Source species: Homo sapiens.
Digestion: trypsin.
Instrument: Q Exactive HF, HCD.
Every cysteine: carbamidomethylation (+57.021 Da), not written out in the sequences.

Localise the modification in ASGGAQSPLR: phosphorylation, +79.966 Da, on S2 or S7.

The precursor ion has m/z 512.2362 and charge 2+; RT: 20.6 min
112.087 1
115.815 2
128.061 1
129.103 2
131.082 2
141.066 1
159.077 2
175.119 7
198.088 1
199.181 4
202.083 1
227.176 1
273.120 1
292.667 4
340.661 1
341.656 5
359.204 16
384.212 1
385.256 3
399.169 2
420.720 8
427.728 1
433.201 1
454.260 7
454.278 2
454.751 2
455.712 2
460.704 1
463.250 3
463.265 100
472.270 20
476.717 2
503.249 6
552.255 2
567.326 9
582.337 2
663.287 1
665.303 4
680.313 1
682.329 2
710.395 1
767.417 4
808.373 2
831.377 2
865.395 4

It sits on S7: ASGGAQS(+79.97)PLR. When tested against b2 at 159.077, y4 at 552.255 and y8 at 865.395, the placement at S7 holds and the placement at S2 does not.

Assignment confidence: near certain
Explained peaks: 175.119 = y1; 385.256 = y3; 552.255 = y4; 680.313 = y5; 340.661 = y5(2+); 808.373 = y7; 865.395 = y8; 433.201 = y8(2+); 476.717 = y9(2+); 159.077 = b2; 273.120 = b4; 454.278 = y4-H3PO4; 582.337 = y5-H3PO4; 663.287 = y5-NH3; 710.395 = y7-H3PO4; 767.417 = y8-H3PO4; 384.212 = y8-H3PO4(2+); 427.728 = y9-H3PO4(2+); 141.066 = b2-H2O; 198.088 = b3-H2O; 131.082 = a2; 463.250 = precursor-H3PO4(2+); 112.087 = immonium R-NH3